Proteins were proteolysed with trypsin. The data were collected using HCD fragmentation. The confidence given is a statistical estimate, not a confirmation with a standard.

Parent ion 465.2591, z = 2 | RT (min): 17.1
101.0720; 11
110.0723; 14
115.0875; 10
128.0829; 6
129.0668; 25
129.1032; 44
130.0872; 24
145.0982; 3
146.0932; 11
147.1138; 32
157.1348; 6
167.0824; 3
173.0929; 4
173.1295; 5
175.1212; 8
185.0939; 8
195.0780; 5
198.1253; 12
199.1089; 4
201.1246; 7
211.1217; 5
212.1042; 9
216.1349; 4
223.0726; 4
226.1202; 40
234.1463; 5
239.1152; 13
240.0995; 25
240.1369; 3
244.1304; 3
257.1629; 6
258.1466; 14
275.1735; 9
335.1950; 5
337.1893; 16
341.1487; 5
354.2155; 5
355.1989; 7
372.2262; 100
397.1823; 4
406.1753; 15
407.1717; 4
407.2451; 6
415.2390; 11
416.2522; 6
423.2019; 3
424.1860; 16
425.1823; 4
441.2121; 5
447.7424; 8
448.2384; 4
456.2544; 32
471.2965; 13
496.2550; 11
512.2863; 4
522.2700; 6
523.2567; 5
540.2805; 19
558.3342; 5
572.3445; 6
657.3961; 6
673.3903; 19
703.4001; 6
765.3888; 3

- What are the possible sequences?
  #1 QQTTVPQK, probability 99%

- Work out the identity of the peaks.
  147.1138  y1
275.1735  y2
372.2262  y3
471.2965  y4
572.3445  y5
673.3903  y6
129.1032  y1-H2O
130.0872  y1-NH3
257.1629  y2-H2O
258.1466  y2-NH3
354.2155  y3-H2O
355.1989  y3-NH3
239.1152  b2-H2O
240.0995  b2-NH3
341.1487  b3-NH3
441.2121  b4-H2O
540.2805  b5-H2O
765.3888  b7-H2O
101.0720  a1
456.2544  precursor-H2O^2
173.1295  int(TV-CO)
198.1253  int(PQ-CO)
201.1246  int(TV)
226.1202  int(PQ)

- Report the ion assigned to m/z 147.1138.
  What appears at m/z 147.1138 is y1, namely the last residue (K), charge 1+.

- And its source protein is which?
  Polymerase delta-interacting protein 3 (POLDIP3, Q9BY77), residues 103 to 110.